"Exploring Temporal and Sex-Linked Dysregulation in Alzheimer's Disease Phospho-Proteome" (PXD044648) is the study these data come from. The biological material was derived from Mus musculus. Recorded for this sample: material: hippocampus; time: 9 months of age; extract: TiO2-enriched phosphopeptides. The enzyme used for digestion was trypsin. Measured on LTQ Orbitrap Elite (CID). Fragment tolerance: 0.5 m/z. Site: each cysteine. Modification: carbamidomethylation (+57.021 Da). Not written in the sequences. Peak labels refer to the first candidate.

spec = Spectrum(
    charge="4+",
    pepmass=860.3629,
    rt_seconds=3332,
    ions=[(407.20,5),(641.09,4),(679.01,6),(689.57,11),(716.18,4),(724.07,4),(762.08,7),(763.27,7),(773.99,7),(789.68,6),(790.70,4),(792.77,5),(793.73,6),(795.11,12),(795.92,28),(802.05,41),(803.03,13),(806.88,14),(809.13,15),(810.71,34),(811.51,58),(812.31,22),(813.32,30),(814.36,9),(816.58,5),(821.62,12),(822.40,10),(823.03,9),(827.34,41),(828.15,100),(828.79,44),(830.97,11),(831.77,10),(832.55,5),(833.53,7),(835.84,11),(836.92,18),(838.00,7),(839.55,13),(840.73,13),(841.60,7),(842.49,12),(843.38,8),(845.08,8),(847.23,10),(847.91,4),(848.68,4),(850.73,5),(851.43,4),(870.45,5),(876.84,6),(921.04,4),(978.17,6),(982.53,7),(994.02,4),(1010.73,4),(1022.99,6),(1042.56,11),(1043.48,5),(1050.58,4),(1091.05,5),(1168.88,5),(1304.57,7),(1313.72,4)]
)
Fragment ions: {"y7^2": 407.20, "y7": 813.32, "y7 iso1": 814.36, "y21^3 or b7-H2O": 827.34, "prec-H3PO4^4": 835.84}
Assignment: TEDERITNHEDGS(+79.97)PVNEPNETT(+79.97)PLTEPEK, 30%; alternatively T(+79.97)EDERITNHEDGS(+79.97)PVNEPNETTPLTEPEK, 20%; alternatively TEDERIT(+79.97)NHEDGS(+79.97)PVNEPNETTPLTEPEK, 10%; alternatively TEDERITNHEDGS(+79.97)PVNEPNET(+79.97)TPLTEPEK, 5%
Observed mass: 3437.422 Da